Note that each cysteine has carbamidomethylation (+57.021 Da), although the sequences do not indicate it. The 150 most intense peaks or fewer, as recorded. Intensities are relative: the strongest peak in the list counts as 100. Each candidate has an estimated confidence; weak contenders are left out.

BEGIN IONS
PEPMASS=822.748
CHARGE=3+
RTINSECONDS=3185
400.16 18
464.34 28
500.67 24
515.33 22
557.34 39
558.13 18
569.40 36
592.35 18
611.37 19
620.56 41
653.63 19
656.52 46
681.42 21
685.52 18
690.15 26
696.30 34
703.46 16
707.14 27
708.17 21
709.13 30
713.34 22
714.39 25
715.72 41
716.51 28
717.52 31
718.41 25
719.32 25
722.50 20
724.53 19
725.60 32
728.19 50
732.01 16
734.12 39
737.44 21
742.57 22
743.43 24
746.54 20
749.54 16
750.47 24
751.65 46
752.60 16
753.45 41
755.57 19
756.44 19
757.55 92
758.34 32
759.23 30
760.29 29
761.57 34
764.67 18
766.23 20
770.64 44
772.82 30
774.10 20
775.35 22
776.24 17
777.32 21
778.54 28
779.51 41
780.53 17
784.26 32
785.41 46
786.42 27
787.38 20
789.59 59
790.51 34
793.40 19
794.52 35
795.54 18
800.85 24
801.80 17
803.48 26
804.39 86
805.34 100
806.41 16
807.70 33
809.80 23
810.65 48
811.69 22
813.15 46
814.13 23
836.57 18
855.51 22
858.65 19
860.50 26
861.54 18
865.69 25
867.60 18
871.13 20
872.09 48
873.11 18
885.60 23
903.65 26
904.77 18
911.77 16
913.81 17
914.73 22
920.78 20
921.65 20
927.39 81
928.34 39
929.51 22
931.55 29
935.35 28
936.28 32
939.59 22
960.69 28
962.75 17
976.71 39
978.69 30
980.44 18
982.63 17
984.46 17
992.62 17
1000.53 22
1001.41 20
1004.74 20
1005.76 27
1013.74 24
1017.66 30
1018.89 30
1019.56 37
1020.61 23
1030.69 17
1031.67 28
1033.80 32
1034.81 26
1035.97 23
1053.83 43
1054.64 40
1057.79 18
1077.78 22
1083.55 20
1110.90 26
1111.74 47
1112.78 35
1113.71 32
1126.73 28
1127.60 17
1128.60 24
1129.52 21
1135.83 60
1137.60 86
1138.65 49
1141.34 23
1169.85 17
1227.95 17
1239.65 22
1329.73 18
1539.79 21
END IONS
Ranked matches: {"HYTVVESLALSEPIPEWDPQR": 0.90}
Modifications: none | Elemental formula: C112H168N28O35 | Share of listed intensity explained: 13% | Bonds covered: 7 of 20 | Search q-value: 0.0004 | Source protein: SAP domain-containing protein (CHLRE_13g607500v5, A0A2K3D1K3) | Position in protein: 571-591 | Species: Chlamydomonas reinhardtii | Residues the ladder does not order: H1-Y2, T3-A9, S11-E12, P13-I14, P15-W17, P19-R21
Identified fragments:
400.16	y3+
515.33	y4+
557.34	b10++
569.40	y9++
734.12	y12++
770.64	b14++
927.39	y7+
928.34	y7+ 13C
976.71	b17++
1000.53	b9+
1083.55	y19++
1137.60	y9+
1138.65	y9+ 13C
1329.73	b12+
1539.79	b14+

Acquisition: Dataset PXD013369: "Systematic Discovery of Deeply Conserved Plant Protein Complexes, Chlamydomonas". Taxonomy: Chlamydomonas reinhardtii. Recorded for this sample: run type: fraction series; material: whole cells; fraction: 50. The digesting enzyme was trypsin. Spectra were acquired by CID fragmentation. Low-resolution MS/MS; allow 0.5 m/z on fragment masses.